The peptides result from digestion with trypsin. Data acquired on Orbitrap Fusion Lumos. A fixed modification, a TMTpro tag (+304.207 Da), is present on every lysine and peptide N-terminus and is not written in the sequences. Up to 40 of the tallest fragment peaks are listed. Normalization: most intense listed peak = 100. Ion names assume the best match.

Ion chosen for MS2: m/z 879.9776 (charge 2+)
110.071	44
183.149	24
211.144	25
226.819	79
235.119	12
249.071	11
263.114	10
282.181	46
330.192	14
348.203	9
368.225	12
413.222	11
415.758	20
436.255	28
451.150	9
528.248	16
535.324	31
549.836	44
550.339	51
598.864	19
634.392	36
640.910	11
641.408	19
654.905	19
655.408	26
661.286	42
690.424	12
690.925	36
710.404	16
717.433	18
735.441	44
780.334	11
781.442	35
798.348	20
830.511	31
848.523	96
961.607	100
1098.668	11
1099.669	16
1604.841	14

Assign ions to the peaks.
249.071 (y2 +DD), 451.150 (y4 +AM), 661.286 (y6 +PI), 798.348 (y7 +H), 436.255 (b1 +M), 535.324 (b2 +V), 634.392 (b3 +V), 735.441 (b4 +T), 848.523 (b5 +L), 961.607 (b6 +I), 1098.668 (b7 +H), 549.836 (b7++), 654.905 (b9++ +PI), 690.424 (b10++ +A), 780.334 (y7-H2O), 717.433 (b4-H2O), 830.511 (b5-H2O), 183.149 (int. PI-CO), 211.144 (int. PI), 235.119 (int. HP), 282.181 (int. PIA), 348.203 (int. IHP), 413.222 (int. PIAM), 528.248 (int. PIAMD), 110.071 (Imm-H), 550.339 (b7++ iso1), 655.408 (b9++ iso1)

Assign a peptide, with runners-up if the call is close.
MVVTLIHPIAMDD (0.99)

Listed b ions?
b1, b2, b3, b4, b5, b6, b7, b9 and b10.

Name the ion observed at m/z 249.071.
Assignment for m/z 249.071: y2, i.e. the last 2 residues (DD), charge 1+.